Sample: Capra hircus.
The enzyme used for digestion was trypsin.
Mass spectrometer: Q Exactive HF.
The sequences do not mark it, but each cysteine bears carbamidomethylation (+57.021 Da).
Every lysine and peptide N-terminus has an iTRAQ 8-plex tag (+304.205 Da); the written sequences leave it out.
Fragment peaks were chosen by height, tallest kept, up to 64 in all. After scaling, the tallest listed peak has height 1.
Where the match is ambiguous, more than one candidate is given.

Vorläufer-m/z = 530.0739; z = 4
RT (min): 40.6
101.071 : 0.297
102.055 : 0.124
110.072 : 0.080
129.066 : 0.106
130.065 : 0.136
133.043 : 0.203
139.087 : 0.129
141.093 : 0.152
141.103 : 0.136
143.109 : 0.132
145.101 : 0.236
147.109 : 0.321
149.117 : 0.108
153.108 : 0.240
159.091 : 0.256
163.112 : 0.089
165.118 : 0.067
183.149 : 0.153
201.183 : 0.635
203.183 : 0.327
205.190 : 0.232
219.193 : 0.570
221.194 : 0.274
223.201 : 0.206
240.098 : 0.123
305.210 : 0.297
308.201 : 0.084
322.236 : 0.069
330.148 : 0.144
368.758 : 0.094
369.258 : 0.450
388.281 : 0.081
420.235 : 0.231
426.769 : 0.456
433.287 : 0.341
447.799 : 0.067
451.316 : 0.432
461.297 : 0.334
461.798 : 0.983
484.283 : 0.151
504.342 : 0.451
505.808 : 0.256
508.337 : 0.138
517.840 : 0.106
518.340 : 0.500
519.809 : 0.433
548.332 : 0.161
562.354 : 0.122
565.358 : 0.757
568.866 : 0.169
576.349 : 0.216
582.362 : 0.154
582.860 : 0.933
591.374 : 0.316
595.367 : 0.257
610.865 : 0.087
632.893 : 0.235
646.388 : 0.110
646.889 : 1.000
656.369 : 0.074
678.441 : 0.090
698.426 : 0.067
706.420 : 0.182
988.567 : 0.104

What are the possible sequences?
KQGLEQFINK [0.99]

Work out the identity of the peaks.
101.071	immonium Q
102.055	immonium E
305.210	cleaved tag
369.258	b(1)^2
433.287	b(2)^2
451.316	y(1)
461.798	b(3)^2
518.340	b(4)^2
548.332	y(2)-NH3
565.358	y(2)
582.860	b(5)^2
646.889	b(6)^2
678.441	y(3)

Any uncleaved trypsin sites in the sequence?
It contains 1, located after K1.

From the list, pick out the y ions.
y1, y2 and y3.

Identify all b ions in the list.
b1, b2, b3, b4, b5 and b6.